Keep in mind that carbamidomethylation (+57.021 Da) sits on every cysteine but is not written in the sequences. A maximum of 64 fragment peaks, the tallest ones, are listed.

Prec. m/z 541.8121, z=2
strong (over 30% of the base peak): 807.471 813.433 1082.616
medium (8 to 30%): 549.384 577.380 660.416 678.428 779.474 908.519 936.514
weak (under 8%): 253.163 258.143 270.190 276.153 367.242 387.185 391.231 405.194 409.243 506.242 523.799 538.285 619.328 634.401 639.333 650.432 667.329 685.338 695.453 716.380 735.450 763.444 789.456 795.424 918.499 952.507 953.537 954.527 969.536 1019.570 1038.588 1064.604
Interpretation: IRPPLTEEK, 99%
Molecular formula: C48H83N13O15 | Calculated monoisotopic mass: 1081.6132 Da | Precursor error: -3.2 ppm | Intensity explained: 90% | Cleavages seen: 8 of 8 | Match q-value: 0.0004 | Neutral mass: 1081.610 Da
Assigned peaks: b2-NH3 253.163; y2-H2O 258.143; b2 270.190; y2 276.153; b3 367.242; y3-H2O 387.185; y3 405.194; internal PPLT 409.243; y4 506.242; internal PPLTE 538.285; a5 549.384; b5 577.380; y5 619.328; a6 650.432; b6-H2O 660.416; internal PPLTEE 667.329; b6 678.428; y6 716.380; a7 779.474; b7-H2O 789.456; y7-H2O 795.424; b7 807.471; y7 813.433; a8 908.519; b8-H2O 918.499; b8 936.514; y8-NH3 952.507; y8 969.536; precursor 1082.616

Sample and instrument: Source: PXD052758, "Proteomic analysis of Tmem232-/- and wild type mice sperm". The sample originates from Mus musculus. Sample conditions: material: sperm from caudal epididymis; time: 8 weeks old; multiplexed genotypes: Tmem232 knockout and wild type. Peptides were generated by digestion with trypsin. These spectra were measured on timsTOF Pro. The software merged each recognised isotope cluster into one peak at charge 1.